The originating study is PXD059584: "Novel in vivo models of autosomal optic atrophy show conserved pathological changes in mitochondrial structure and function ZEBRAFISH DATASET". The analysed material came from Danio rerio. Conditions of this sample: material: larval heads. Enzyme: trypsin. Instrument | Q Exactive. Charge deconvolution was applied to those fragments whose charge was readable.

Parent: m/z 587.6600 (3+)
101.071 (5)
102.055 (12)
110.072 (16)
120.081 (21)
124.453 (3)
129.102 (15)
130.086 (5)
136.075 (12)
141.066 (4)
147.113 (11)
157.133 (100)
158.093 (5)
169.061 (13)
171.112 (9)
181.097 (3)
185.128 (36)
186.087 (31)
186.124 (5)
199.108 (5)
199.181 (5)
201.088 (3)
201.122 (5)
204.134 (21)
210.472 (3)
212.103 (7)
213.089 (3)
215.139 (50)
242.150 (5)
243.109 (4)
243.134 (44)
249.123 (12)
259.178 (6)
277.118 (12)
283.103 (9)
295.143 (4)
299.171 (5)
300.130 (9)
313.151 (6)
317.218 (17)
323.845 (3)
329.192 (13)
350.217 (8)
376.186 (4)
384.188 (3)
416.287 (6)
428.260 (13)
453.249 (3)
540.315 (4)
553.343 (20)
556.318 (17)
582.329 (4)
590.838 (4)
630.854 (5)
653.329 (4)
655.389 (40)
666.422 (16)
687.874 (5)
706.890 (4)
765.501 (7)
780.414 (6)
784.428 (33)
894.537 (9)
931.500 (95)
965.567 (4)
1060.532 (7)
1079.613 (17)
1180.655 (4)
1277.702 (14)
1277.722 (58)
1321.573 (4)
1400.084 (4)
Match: ALGQNPTNAEVLHVLGK - 99%
Modifications: none | Calculated monoisotopic mass: 1759.9581 Da | Precursor mass error: +0.1 ppm | Matched intensity: 46% | Cleavages seen: 14 of 16 | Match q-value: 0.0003 | Protein's organism: Danio rerio | Precursor neutral mass: 1759.958 Da
Peak labels:
mz,ion
147.113,y_1 +K
204.134,y_2 +G
317.218,y_3 +L
416.287,y_4 +V
553.343,y_5 +H
666.422,y_6 +L
765.501,y_7 +V
894.537,y_8 +E
965.567,y_9 +A
1079.613,y_10 +N
540.315,y_10 2+
1180.655,y_11 +T
590.838,y_11 2+
1277.722,y_12 +P
185.128,b_2 +AL
242.150,b_3 +G
129.102,y_1-H2O
130.086,y_1-NH3
186.124,y_2-H2O
582.329,y_11-NH3 2+
630.854,y_12-NH3 2+
687.874,y_13-NH3 2+
780.414,y_15-NH3 2+
157.133,a_2
299.171,internal LGQ
300.130,internal GQN
313.151,internal NPT
350.217,internal VLH
384.188,internal PTNA
101.071,imm. Q
102.055,imm. E
110.072,imm. H